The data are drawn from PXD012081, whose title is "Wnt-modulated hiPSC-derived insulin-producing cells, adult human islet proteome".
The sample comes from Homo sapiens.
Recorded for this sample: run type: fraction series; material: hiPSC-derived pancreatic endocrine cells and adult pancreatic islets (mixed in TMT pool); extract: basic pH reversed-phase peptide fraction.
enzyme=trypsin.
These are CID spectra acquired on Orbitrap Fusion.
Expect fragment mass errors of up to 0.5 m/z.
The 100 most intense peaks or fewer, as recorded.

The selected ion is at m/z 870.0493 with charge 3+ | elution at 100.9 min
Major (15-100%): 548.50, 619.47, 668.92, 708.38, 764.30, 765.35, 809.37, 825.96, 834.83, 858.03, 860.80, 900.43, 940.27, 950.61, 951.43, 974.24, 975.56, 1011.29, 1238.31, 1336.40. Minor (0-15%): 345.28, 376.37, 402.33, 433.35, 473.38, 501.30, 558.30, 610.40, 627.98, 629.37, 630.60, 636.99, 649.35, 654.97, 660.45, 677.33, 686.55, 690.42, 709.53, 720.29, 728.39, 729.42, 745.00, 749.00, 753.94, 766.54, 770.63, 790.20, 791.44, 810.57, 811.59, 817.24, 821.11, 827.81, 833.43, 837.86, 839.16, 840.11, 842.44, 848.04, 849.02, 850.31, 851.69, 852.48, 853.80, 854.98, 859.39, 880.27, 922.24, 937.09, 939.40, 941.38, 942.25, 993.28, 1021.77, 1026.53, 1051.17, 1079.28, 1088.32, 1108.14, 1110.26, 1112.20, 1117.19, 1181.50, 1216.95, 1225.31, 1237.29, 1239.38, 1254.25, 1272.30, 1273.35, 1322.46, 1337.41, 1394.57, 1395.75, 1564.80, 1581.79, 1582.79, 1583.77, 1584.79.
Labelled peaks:
433.35  y2
708.38  y4
809.37  y5
940.27  y6
1011.29  y7
1272.30  y9
636.99  y9++
720.29  b4
880.27  b5
937.09  b6
1051.17  b7
1237.29  b8
1336.40  b9
668.92  b9++
749.00  b10++
834.83  b12++
900.43  b13++
950.61  b14++
1088.32  b16++
922.24  y6-H2O
993.28  y7-H2O
825.96  b12-H2O++
1021.77  b15-H2O++
709.53  y4 isotope
810.57  y5 isotope
941.38  y6 isotope
1273.35  y9 isotope
1337.41  b9 isotope
Best match: (tmt)-C(cam)VC(cam)AC(cam)GNWVC(cam)TAMTC(cam)DGK(tmt) (99%)
Modifications: a TMT 6/10/11-plex tag on the N-terminus, carbamidomethylation on C1, carbamidomethylation on C3, carbamidomethylation on C5, carbamidomethylation on C10, carbamidomethylation on C15 and a TMT 6/10/11-plex tag on K18 | Molecular formula: C99[13C]8H172N28[15N]2O33S6 | Calculated monoisotopic mass: 2607.1236 Da | Precursor error: +0.9 ppm | Bonds covered: 12 of 17 | From protein: Follistatin-related protein 1 (FSTL1, Q12841) | Position in protein: 253-270 | Stretches of unproven order: C1-A4, C15-D16, G17-K18